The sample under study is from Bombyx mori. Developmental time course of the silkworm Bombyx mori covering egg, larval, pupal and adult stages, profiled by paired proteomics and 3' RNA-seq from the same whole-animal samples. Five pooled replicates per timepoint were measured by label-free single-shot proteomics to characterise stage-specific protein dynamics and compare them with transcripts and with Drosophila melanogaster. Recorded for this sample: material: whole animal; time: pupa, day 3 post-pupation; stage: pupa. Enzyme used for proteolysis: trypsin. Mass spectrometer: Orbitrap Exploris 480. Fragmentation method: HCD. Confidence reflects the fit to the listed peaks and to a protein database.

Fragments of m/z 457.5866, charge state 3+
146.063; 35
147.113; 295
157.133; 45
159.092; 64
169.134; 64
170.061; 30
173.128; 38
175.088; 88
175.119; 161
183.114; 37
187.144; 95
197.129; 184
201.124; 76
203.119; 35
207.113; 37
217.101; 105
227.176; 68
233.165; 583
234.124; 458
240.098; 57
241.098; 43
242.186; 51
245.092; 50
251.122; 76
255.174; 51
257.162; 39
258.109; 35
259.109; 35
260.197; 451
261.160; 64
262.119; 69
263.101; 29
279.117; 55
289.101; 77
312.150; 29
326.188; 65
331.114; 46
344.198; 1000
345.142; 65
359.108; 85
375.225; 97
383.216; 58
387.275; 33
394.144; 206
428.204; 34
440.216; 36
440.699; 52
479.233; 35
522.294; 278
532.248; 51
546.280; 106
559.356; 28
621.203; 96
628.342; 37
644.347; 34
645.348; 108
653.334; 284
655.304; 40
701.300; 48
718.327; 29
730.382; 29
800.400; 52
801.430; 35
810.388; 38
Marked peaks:
y1	175.119
a2	227.176
b2	255.174
y3	383.216
y4	546.280
y5	645.348
Leading candidate: [Acetyl]-LVLSDGVVYAHR
Certainty: 35%
Precursor neutral mass: 1369.738 Da